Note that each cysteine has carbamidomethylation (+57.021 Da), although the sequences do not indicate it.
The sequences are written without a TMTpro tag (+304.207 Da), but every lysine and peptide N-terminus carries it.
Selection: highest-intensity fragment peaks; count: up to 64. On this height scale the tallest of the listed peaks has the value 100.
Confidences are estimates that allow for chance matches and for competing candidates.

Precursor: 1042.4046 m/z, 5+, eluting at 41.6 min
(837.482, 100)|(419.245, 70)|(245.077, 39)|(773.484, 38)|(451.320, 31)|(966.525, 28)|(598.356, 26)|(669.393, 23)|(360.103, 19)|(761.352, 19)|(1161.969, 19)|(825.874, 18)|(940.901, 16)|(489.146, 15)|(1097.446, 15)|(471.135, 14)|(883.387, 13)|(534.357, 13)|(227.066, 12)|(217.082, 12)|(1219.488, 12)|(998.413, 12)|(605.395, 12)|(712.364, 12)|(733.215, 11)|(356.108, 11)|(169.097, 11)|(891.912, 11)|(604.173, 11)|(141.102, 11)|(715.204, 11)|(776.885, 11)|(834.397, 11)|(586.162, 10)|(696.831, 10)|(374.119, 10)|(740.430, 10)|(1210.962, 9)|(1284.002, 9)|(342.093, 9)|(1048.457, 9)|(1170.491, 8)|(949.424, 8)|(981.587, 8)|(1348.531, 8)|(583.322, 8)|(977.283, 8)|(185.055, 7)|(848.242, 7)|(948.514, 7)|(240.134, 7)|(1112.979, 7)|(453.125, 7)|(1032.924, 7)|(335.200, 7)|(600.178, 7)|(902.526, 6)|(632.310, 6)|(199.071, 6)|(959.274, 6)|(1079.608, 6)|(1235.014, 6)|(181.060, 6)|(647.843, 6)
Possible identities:
1) KEDS(ph)DEEEDDDS(ph)EEDEEDDEDEDEDEDEIEPAAM(ox)K - 99%
Formula: C182[13C]21H308N40[15N]6O106P2S
Share of listed intensity explained: 85%
From protein: Nucleolin (NCL, P19338)
Species: Homo sapiens
Residues the ladder does not order: K1-D3, S4-D5, S12-E14, D15-E28
Explained peaks:
y1 +K 451.32
y2 +M(ox) 598.36
y3 +A 669.39
y3^2 335.20
y4 +A 740.43
y5 +P 837.48
y5^2 419.25
y6 +E 966.53
y7 +I 1079.61
b3 +KED 981.59
b5^2 +S(ph)D 632.31
b6^2 +E 696.83
b7^2 +E 761.35
b8^2 +E 825.87
b9^2 +D 883.39
b10^2 +D 940.90
b11^2 +D 998.41
b14^2 +S(ph)EE 1210.96
y2-CH4SO 534.36
y3-CH4SO 605.40
y5-CH4SO 773.48
y6-CH4SO 902.53
y6-H2O 948.51
b5-H3PO4^2 583.32
b6-H3PO4^2 647.84
b7-H3PO4^2 712.36
b8-H3PO4^2 776.89
b9-H3PO4^2 834.40
b10-H3PO4^2 891.91
b11-H3PO4^2 949.42
b12-H3PO4^2 1032.92
b13-H3PO4^2 1097.45
b14-H3PO4^2 1161.97
b15-H3PO4^2 1219.49
b16-H3PO4^2 1284.00
b17-H3PO4^2 1348.53
PA-CO internal 141.10
PA internal 169.10
ED-CO internal 217.08
ED-H2O internal 227.07
PAA internal 240.13
ED internal 245.08
EDD-H2O internal 342.09
DEE-H2O internal 356.11
EDD internal 360.10
DEE internal 374.12
EEDD internal 489.15

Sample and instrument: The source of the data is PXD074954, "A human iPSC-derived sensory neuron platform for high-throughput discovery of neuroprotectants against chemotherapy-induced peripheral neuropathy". The sample comes from Homo sapiens. Proteins were proteolysed with trypsin. Which instrument and fragmentation? Orbitrap Ascend and HCD.